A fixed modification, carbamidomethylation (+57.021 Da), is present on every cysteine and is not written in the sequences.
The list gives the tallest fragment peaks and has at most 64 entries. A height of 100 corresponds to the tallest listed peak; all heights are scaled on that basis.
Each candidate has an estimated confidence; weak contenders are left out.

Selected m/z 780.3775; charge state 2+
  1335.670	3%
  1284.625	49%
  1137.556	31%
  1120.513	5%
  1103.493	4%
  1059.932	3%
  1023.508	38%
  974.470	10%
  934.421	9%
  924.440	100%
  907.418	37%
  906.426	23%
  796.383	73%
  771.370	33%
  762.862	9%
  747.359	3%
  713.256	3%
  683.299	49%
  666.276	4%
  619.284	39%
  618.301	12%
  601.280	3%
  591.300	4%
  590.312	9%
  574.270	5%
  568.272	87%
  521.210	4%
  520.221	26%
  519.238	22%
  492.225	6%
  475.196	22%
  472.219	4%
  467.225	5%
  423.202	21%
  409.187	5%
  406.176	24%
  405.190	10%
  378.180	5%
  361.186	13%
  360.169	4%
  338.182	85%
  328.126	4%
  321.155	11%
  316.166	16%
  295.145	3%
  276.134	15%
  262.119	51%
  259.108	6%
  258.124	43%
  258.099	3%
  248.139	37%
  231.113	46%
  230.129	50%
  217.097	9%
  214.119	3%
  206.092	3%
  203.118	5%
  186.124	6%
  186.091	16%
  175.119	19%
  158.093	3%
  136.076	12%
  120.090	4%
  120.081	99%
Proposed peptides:
  QFFNVQLDTEYR 99%
Elemental formula: C71H102N18O22; Error: -0.7 ppm; Explained intensity: 81%; Protein match: StAR-related lipid transfer protein 7, mitochondrial (STARD7, Q9NQZ5); Protein's organism: Homo sapiens
Ion assignments: 120.08 imm(F), 136.08 imm(Y), 158.09 y1-NH3, 175.12 y1, 186.12 internal NV-CO, 214.12 internal NV, 248.14 a2, 258.12 b2-H2O, 259.11 b2-NH3, 262.12 internal FN, 276.13 b2, 295.15 internal FF, 321.16 y2-NH3, 338.18 y2, 361.19 internal FNV, 405.19 b3-H2O, 406.18 b3-NH3, 409.19 internal FFN, 423.20 b3, 467.23 y3, 519.24 b4-H2O, 520.22 b4-NH3, 568.27 y4, 618.30 b5-H2O, 619.28 b5-NH3, 666.28 y5-NH3, 683.30 y5, 771.37 p-H2O++, 796.38 y6, 906.43 y7-H2O, 907.42 y7-NH3, 924.44 y7, 974.47 b8-H2O, 1023.51 y8, 1137.56 y9, 1284.63 y10

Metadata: Sample: Homo sapiens. Proteins were subjected to digestion with trypsin. MS2 fragmentation method: HCD.